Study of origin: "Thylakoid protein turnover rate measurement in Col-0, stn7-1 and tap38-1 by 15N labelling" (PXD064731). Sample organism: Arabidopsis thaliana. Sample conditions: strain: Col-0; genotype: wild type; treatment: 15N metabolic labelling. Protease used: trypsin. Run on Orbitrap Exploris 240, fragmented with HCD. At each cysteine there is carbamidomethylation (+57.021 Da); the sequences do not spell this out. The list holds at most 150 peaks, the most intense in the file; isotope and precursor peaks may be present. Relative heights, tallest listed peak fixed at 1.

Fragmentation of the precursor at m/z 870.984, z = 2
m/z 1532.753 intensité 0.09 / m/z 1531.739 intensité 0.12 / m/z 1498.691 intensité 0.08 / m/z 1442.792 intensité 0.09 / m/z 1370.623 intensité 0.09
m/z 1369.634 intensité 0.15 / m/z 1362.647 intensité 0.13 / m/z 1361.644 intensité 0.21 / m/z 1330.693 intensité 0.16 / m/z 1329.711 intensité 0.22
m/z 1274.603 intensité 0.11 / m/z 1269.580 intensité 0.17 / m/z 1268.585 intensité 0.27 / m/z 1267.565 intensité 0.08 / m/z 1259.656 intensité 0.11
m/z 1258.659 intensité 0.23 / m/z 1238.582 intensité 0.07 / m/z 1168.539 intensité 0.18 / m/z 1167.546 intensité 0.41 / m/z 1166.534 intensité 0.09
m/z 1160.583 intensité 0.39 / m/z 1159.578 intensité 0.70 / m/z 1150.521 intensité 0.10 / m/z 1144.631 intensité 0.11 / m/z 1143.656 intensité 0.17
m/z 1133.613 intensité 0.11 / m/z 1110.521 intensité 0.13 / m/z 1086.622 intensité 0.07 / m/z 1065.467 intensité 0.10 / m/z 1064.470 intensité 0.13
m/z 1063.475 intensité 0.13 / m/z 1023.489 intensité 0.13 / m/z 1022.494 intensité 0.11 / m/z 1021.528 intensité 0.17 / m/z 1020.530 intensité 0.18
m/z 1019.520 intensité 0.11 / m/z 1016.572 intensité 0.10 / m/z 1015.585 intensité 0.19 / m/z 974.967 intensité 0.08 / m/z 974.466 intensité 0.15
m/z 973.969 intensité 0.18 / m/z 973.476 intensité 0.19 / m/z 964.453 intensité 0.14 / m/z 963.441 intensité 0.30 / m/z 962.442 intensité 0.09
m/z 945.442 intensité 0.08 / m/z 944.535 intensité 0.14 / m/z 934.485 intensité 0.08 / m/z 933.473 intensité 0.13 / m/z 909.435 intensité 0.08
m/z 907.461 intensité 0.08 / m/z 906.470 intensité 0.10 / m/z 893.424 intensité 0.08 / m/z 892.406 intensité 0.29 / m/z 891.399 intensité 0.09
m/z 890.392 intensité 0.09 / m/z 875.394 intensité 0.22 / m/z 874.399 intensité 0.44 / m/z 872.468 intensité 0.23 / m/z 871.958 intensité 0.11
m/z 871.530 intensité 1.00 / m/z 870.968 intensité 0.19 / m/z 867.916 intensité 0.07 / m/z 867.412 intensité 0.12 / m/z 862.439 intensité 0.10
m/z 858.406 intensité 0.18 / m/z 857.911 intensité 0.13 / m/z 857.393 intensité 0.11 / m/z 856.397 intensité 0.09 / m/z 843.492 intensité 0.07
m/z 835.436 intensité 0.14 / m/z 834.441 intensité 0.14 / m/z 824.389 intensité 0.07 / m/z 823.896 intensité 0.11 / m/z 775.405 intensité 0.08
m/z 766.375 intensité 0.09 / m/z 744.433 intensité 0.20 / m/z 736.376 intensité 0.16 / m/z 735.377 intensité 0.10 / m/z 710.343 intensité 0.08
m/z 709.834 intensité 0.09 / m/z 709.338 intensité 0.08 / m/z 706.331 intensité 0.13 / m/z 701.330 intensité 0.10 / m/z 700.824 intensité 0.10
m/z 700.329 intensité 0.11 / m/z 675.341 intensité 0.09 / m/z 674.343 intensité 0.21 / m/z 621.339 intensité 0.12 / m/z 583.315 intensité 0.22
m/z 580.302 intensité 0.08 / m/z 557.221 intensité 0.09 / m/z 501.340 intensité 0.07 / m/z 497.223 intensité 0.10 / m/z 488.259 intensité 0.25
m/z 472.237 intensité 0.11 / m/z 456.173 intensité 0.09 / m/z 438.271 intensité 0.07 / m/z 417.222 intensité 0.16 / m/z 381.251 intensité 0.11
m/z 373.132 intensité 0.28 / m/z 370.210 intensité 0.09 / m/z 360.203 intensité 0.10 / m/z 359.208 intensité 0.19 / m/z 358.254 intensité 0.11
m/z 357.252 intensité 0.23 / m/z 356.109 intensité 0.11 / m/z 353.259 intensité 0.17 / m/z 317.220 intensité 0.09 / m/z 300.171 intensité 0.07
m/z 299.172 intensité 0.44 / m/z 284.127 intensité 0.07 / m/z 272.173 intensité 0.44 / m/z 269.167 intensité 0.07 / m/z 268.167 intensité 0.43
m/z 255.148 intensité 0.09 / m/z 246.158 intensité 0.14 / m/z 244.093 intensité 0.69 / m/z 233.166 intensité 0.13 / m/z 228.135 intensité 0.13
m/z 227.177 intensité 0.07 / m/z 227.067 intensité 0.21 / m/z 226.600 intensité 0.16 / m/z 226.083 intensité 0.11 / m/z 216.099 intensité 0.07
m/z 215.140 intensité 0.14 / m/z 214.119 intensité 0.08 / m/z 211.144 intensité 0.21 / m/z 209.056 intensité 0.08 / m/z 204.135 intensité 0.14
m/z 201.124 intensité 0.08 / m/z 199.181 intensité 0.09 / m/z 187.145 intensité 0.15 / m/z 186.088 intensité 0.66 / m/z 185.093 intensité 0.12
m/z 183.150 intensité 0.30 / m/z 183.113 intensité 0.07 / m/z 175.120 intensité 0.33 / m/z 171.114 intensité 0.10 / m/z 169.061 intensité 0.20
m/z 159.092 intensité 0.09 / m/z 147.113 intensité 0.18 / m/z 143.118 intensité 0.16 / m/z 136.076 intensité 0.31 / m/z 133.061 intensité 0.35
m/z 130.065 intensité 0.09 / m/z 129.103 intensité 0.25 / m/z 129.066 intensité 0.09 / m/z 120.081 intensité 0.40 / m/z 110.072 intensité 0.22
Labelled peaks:
m/z 147.113: y1 +K
m/z 204.135: y2 +G
m/z 317.220: y3 +L
m/z 501.340: y5 +LA
m/z 744.433: y8 +GGE
m/z 843.492: y9 +V
m/z 944.535: y10 +T
m/z 1015.585: y11 +A
m/z 1086.622: y12 +A
m/z 1143.656: y13 +G
m/z 1258.659: y14 +D
m/z 1329.711: y15 +A
m/z 1442.792: y16 +L
m/z 186.088: b2 +GQ
m/z 299.172: b3 +I
m/z 129.103: y1-H2O
m/z 169.061: b2-NH3
m/z 580.302: b6-H2O
m/z 1259.656: y14 13C
Assignment: GQILADGAATVGGELALGK, probability 99%
Calculated mass: 1739.9418 Da
Neutral mass: 1739.953 Da
Stretches of unproven order: G1-Q2, G12-E14, L15-A16